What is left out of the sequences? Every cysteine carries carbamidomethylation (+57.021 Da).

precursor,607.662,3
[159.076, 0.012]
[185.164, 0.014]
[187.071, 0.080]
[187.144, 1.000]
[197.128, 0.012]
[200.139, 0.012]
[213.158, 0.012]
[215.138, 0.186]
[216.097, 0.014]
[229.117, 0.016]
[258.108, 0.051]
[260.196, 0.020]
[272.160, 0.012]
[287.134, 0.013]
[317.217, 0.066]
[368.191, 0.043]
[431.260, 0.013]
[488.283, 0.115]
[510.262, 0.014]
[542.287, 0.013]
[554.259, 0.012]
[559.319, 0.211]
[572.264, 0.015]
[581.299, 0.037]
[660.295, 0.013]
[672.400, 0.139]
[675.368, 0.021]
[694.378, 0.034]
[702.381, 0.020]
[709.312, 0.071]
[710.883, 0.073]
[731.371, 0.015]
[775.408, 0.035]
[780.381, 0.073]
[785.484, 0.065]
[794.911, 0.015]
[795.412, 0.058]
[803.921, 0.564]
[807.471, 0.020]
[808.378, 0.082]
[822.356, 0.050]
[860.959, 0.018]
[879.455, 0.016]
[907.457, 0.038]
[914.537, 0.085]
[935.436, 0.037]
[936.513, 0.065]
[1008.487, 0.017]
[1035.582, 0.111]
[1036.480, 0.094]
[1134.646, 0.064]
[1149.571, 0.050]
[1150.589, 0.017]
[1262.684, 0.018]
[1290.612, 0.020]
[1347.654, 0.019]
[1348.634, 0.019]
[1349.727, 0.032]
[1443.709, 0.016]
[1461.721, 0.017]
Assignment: TLGEASQVVELLAGNGLK and a sodium ion in place of a proton (+21.982 Da), position not fixed by the fragments
Match confidence: very likely, 90%
Competing matches: none close
Marked peaks: 260.196 [y(2) +LK], 317.217 [y(3) +G], 431.260 [y(4) +N], 488.283 [y(5) +G], 559.319 [y(6) +A], 672.400 [y(7) +L], 785.484 [y(8) +L], 936.513 [y(9) +E(na)], 1035.582 [y(10) +V], 1134.646 [y(11) +V], 1349.727 [y(13) +SQ], 675.368 [y(13)²⁺], 710.883 [y(14)²⁺ +A], 775.408 [y(15)²⁺ +E], 803.921 [y(16)²⁺ +G], 215.138 [b(2) +TL], 272.160 [b(3) +G], 1036.480 [b(10)], 1149.571 [b(11) +L], 542.287 [y(6)-NH3], 702.381 [y(14)-NH3²⁺], 794.911 [y(16)-H2O²⁺], 795.412 [y(16)-NH3²⁺], 197.128 [b(2)-H2O], 187.144 [a(2)], 1008.487 [a(10)], 159.076 [int. AS], 187.071 [int. GE], 216.097 [int. SQ], 258.108 [int. GEA], 287.134 [int. ASQ]

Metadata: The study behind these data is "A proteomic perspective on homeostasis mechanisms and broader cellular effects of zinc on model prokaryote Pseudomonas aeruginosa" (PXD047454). The specimen is from Pseudomonas aeruginosa PAO1. Sample conditions: material: cells; medium: M9 minimal medium; time: 16 h (mid-log phase). The protein sample was treated with trypsin for digestion. The instrument was Q Exactive.